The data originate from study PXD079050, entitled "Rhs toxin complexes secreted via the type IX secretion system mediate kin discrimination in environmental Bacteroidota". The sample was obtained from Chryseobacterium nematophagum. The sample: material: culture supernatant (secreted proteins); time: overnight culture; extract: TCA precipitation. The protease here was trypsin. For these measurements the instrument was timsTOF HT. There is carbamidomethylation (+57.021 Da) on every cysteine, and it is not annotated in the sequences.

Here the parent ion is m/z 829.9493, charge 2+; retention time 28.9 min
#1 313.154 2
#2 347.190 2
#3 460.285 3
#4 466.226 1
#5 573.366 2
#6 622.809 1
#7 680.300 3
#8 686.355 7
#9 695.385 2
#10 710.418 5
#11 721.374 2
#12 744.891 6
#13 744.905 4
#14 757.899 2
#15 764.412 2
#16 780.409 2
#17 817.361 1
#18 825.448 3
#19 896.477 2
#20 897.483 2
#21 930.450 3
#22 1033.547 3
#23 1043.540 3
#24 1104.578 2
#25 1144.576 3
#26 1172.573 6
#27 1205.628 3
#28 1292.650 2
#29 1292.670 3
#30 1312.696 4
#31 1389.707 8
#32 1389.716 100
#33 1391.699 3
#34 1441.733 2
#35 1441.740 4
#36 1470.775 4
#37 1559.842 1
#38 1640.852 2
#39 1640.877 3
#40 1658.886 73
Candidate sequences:
1. VAVPSTAHADHLIQ(deam)AK	99%
Monoisotopic mass: 1657.8788 Da | Precursor mass error: +3.2 ppm | Matched intensity: 82% | Observed mass: 1657.884 Da
Assignments:
* 1389.716 = y13
* 1658.886 = parent
* 686.355 = y13-H2O^2
* 744.891 = y14^2
* 710.418 = y6
* 1312.696 = b13
* 1470.775 = y14-H2O
* 1441.740 = b14
* 460.285 = y4
* 1205.628 = y11
* 1033.547 = y9
* 825.448 = y7
* 780.409 = y15^2
* 1292.650 = y12
* 1104.578 = y10
* 347.190 = y3
* 721.374 = b14^2
* 897.483 = y8 isotope
* 896.477 = y8
* 573.366 = y5
* 1559.842 = y15